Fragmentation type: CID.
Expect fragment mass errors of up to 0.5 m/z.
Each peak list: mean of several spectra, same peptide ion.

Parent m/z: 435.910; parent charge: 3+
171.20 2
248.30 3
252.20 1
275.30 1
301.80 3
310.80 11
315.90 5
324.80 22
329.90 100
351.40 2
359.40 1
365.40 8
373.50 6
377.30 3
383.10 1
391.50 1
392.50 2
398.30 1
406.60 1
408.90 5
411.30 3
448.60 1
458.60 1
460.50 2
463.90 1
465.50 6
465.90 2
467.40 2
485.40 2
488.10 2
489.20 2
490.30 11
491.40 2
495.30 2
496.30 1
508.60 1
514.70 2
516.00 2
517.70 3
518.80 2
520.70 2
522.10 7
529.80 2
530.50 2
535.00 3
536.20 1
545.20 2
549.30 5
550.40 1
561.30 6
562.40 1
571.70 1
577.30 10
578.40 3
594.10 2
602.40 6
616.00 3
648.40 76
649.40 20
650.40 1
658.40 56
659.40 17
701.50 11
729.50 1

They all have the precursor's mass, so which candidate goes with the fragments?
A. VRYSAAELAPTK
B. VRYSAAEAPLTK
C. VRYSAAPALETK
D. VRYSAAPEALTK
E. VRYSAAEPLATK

Candidate C, VRYSAAPALETK. For the b and y ions, the match counts are 9 for A, 10 for B, 15 for C, 11 for D and 9 for E.

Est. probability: 99%
Fragment ions: 329.90 [y6++]; 648.40 [b6+]; 658.40 [y6+]; 324.80 [b6++]; 649.40 [b6+ isotope]; 659.40 [y6+ isotope]; 490.30 [y4+]; 577.30 [b5+]; 365.40 [y7++]; 465.50 [b9++]; 561.30 [y5+]; 408.90 [b8++]; 549.30 [a5+]; 248.30 [y2+]; 578.40 [b5+ isotope]; 377.30 [y3+]; 491.40 [y4+ isotope]; 562.40 [y5+ isotope]